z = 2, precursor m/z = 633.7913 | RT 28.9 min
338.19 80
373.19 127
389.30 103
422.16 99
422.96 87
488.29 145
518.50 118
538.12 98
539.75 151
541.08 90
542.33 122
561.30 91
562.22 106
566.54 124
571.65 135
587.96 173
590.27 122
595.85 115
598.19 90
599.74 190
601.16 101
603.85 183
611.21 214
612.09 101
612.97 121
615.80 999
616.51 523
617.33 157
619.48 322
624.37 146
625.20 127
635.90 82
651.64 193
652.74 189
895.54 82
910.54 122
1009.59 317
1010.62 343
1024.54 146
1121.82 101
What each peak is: y3 +NQK = 389.30, y4 +V = 488.29, y5 +Q = 616.51, y8 +DYD = 1009.59, y9++ +A = 541.08, b3 +WAD = 373.19, y5 iso1 = 617.33
Peptide candidates:
#1 WADYDQVNQK, probability 99%
Share of listed intensity explained: 21%
Organism: Acanthamoeba castellanii
Observed mass: 1265.568 Da
Termini: one end was not made by the enzyme
Order not fixed by the main ion series: Y4-D5, N8-K10

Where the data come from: Sample from Acanthamoeba castellanii. Sample conditions: strain: ATCC 30010; material: extracellular vesicles from culture supernatant; medium: PYG medium (proteose peptone yeast extract glucose); extract: exosome-like vesicle protein, trypsin digest, desalted. Enzyme: trypsin. Acquired on LTQ Orbitrap with CID. Fragment m/z values are accurate only to about 0.5.